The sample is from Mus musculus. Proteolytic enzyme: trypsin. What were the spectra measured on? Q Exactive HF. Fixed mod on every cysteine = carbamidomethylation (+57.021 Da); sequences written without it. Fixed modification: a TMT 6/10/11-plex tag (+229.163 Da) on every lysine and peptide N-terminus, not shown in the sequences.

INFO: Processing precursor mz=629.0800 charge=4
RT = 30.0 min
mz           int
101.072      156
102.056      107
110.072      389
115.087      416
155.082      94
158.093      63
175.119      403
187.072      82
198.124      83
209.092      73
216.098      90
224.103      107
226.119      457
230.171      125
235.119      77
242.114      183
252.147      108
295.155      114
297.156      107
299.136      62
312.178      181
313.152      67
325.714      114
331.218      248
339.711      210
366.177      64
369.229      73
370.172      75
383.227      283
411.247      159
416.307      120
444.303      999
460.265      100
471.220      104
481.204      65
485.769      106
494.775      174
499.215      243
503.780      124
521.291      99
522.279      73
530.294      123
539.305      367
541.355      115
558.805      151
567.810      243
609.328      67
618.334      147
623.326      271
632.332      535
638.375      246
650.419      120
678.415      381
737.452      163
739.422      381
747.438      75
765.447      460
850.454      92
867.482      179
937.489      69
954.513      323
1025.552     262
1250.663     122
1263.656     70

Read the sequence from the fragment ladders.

For the precursor at m/z 629.0800 in charge state 4+, the neutral mass is 2512.291 Da.

y ladder as read from the C-terminus, with water plus a proton (19.018) as the base:
y1 175.119: +156.101 = R
y2 312.178: +137.059 = H
y3 411.247: +99.069 = V
y4 539.305: +128.058 = Q
y5 638.375: +99.070 = V
y6 739.422: +101.047 = T
y7 867.482: +128.060 = Q
y8 954.513: +87.031 = S
y9 1025.552: +71.039 = A
y11 1250.663: +225.111 = a gap that may be P + Q (this step gives no order)
Subtracting the last y ion from MH+: 1262.64 = an unresolved gap

b series, read from the N-terminus, beginning at a proton (1.007):
b1 331.218: +330.211 = T with the terminal +229.16
b2 444.303: +113.085 = L/I
b3 541.355: +97.052 = P
b4 678.415: +137.060 = H
b5 765.447: +87.032 = S
b? 1263.656: +498.209 = an unresolved gap

Putting the steps together: TLPHS<gap 498.209><gap 225.111>ASQTVQVHR. This is not a full sequence. L stands for leucine or isoleucine, which have the same mass.

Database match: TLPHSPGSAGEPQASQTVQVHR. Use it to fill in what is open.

498.209 Da is PGSAGE, whose residues add up to 498.207.
225.111 Da is PQ, whose residues add up to 225.111.
The peptide's calculated mass is 2512.299 Da.

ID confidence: good, 90%
Peak labels: 101.072 Imm-Q | 102.056 Imm-E | 110.072 Imm-H | 155.082 internal PG | 158.093 y1-NH3 | 175.119 y1 | 187.072 internal GE | 198.124 internal PQ-CO | 216.098 internal SQ | 224.103 internal SPG-H2O | 226.119 internal PQ | 230.171 tag ion | 235.119 internal PH | 242.114 internal SPG | 295.155 y2-NH3 | 297.156 internal PQA | 312.178 y2 | 313.152 internal PGSA | 331.218 b1 | 339.711 b4++ | 370.172 internal PGSAG | 383.227 b5++ | 411.247 y3 | 416.307 a2 | 444.303 b2 | 460.265 b7++ | 494.775 b8-H2O++ | 499.215 internal PGSAGE | 503.780 b8++ | 522.279 y4-NH3 | 530.294 b9-H2O++ | 539.305 y4 | 541.355 b3 | 558.805 b10-H2O++ | 567.810 b10++ | 623.326 b11-H2O++ | 632.332 b11++ | 638.375 y5 | 650.419 a4 | 678.415 b4 | 737.452 a5 | 739.422 y6 | 747.438 b5-H2O | 765.447 b5 | 850.454 y7-NH3 | 867.482 y7 | 937.489 y8-NH3 | 954.513 y8 | 1025.552 y9 | 1250.663 y11 | 1263.656 b11